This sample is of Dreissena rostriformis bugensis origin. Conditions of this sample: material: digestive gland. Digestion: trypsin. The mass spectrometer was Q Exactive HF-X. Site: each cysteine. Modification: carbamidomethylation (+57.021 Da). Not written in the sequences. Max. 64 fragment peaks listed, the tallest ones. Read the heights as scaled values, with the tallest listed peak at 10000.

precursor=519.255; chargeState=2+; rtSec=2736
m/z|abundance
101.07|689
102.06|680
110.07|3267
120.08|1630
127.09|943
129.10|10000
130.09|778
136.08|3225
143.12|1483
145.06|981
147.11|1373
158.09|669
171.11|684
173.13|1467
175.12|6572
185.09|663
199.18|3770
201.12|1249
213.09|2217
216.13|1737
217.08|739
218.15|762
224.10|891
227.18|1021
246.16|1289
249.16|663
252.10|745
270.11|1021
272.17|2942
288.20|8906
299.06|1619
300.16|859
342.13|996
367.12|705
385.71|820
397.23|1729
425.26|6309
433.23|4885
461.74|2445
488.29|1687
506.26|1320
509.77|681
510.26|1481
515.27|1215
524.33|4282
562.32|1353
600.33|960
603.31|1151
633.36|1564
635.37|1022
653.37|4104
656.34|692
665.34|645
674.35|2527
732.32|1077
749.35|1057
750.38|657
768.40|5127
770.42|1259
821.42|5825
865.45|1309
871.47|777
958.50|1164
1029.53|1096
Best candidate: DGPDEVHLR
Est. probability: 99%
Modifications: none; Elemental formula: C43H68N14O16; Matched intensity: 45%; Bond coverage: 8 of 8; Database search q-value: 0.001; Source protein: Acyl-CoA dehydrogenase (DPMN_187919, A0A9D4DPW6); Precursor neutral mass: 1036.495 Da; Specificity: one end was not made by the enzyme
Interpreted peaks:
288.20,y2
175.12,y1
425.26,y3
768.40,y6
433.23,y7++
524.33,y4
653.37,y5
110.07,imm. H
461.74,y8++
213.09,int PD
865.45,y7
635.37,y5-H2O
270.11,b3
342.13,int PDE
145.06,a2
252.10,b3-H2O
367.12,b4-H2O
102.06,imm. E
158.09,y1-NH3
185.09,int PD-CO
750.38,y6-H2O